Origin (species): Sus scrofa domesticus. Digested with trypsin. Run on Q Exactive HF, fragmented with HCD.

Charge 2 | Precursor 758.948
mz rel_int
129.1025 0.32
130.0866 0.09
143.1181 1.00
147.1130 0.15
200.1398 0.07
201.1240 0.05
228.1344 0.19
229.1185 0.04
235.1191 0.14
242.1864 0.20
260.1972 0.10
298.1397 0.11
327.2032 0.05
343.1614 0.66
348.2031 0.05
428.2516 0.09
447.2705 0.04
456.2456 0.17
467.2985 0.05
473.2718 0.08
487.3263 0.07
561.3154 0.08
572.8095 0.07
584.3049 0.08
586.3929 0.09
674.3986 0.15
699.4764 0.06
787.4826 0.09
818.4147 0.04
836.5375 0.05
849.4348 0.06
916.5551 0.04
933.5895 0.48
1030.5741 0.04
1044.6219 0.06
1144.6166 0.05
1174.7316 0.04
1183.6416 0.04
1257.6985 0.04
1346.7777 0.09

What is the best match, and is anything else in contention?
(cam)-IGDLQPHIVNLLK (90%)

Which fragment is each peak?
[(129.1025, "y1-H2O+"), (130.0866, "y1-NH3+"), (143.1181, "a1+"), (147.1130, "y1+"), (200.1398, "a2+"), (201.1240, "int(DL-CO)"), (228.1344, "b2+"), (229.1185, "int(DL)"), (235.1191, "int(PH)"), (242.1864, "y2-H2O+"), (260.1972, "y2+"), (327.2032, "int(IVN)"), (343.1614, "b3+"), (348.2031, "int(PHI)"), (428.2516, "a4+"), (447.2705, "int(PHIV)"), (456.2456, "b4+"), (467.2985, "y8++"), (487.3263, "y4+"), (561.3154, "int(PHIVN)"), (572.8095, "b10++"), (584.3049, "b5+"), (586.3929, "y5+"), (674.3986, "int(PHIVNL)"), (699.4764, "y6+"), (818.4147, "b7+"), (836.5375, "y7+"), (916.5551, "y8-NH3+"), (933.5895, "y8+"), (1030.5741, "b9+"), (1044.6219, "y9-NH3+"), (1144.6166, "b10+"), (1174.7316, "y10+"), (1257.6985, "b11+"), (1346.7777, "y12+")]

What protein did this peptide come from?
Collagen alpha-3(VI) chain (COL6A3, A0A8D0XST9), residues 1001 to 1013; it is shared, with other genes numbering 97.

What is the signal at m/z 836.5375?
What appears at m/z 836.5375 is y7+, namely the last 7 residues (HIVNLLK), charge 1+.

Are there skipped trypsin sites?
No missed sites.